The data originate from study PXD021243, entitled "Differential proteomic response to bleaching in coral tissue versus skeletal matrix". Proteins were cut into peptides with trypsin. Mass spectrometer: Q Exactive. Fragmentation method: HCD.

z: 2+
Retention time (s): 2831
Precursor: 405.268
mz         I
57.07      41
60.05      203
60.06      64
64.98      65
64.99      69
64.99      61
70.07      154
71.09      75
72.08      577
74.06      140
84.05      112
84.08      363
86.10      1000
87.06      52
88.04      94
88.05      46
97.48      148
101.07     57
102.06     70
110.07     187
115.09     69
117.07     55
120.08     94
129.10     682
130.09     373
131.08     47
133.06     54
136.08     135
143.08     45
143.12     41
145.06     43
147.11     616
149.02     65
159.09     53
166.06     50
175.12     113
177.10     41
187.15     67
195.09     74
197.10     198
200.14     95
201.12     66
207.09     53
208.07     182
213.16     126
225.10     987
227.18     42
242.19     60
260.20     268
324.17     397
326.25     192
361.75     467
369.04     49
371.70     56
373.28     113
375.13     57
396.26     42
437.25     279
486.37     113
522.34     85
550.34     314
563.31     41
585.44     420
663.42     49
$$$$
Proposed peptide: SHVILLK
Chance of being right: 45%
Competing matches: SHVIILK (45%); SHVLLLK (5%)
Neutral mass: 808.521 Da
Peaks accounted for (first sequence): 147.11 y1, 260.20 y2, 373.28 y3, 486.37 y4, 585.44 y5, 361.75 y6^2+, 225.10 b2, 324.17 b3, 437.25 b4, 550.34 b5, 663.42 b6, 129.10 y1-18, 130.09 y1-17, 242.19 y2-18, 207.09 b2-18, 60.05 a1, 197.10 a2, 522.34 a5, 396.26 parent-18^2+, 213.16 int. VI, 227.18 int. IL, 326.25 int. VIL, 72.08 V immonium, 84.08 K-17 immonium, 86.10 L/I immonium, 110.07 H immonium